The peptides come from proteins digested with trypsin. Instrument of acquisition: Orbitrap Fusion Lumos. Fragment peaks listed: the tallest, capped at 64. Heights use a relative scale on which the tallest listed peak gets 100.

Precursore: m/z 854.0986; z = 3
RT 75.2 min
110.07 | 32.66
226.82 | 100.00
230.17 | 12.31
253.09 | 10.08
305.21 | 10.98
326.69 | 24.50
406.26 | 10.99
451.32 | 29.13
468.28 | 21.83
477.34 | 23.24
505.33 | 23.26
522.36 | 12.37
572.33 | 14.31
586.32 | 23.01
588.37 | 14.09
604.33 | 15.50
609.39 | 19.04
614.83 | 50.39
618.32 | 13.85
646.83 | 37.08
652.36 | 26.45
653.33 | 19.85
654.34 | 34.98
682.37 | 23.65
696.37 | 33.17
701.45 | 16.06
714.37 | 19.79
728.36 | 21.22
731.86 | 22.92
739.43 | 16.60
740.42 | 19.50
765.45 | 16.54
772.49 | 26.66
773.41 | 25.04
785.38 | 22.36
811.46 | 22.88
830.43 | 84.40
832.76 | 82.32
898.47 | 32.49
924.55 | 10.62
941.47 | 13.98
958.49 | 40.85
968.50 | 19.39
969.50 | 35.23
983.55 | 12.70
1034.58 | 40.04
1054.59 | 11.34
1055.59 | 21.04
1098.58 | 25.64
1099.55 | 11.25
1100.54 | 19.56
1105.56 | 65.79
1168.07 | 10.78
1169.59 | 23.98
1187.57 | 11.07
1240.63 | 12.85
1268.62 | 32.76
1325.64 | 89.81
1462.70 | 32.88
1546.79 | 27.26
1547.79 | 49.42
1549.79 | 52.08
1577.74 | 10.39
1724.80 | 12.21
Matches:
1. (tmtpro)-TVM(ox)LAFDHGYFQGPTTGLER, probability 0.99
Modifications: a TMTpro tag on the N-terminus and oxidation on M3
Molecular formula: C109[13C]7H175N27[15N]2O34S
Mass error: -0.5 ppm
Matched intensity: 49%
Backbone bonds with an ion: 13 of 19
Measured neutral mass: 2559.274 Da
Matched peaks: 110.07 imm H; 305.21 cleaved tag; 406.26 b1; 477.34 a2; 505.33 b2; 588.37 b3-CH4SO; 618.32 b8^2+; 646.83 b9^2+; 652.36 b3; 701.45 b4-CH4SO; 728.36 b10^2+; 731.86 y13^2+; 765.45 b4; 772.49 b5-CH4SO; 773.41 y7; 830.43 y8; 832.76 precursor-CH4SO^3+; 941.47 y9-NH3; 958.49 y9; 983.55 b6; 1034.58 b7-CH4SO; 1098.58 b7; 1105.56 y10; 1268.62 y11; 1325.64 y12; 1462.70 y13; 1577.74 y14; 1724.80 y15
Further peaks fit a co-eluting peptide: (tmtpro)-YADMLAMSAK(tmtpro), charge 2, m/z 854.96; its peaks: 451.32 y1; 522.36 y2; 609.39 y3; 654.34 b3; 740.42 y4; 785.38 b4; 811.46 y5; 898.47 b5; 924.55 y6; 969.50 b6; 1055.59 y7; 1100.54 b7; 1187.57 b8